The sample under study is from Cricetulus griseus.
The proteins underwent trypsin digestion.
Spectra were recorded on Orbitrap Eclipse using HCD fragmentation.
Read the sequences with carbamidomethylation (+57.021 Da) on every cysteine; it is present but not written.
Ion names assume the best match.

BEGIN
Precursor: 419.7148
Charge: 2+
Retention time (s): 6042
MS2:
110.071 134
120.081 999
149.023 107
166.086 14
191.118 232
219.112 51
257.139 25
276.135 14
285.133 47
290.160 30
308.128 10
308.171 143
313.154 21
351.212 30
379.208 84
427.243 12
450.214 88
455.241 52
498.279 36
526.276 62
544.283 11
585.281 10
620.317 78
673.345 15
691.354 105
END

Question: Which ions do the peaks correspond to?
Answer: 110.07 is immonium H, 120.08 is immonium F, 166.09 is y1, 191.12 is a2, 219.11 is b2, 257.14 is int(HF-CO), 276.14 is b3, 285.13 is int(HF), 308.17 is int(GLH), 313.15 is y2, 379.21 is int(AGLH), 450.21 is y3, 455.24 is int(GLHF), 498.28 is a5, 526.28 is b5, 620.32 is y5, 673.35 is b6, 691.35 is y6

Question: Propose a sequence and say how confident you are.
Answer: FAGLHFF
Reliability: high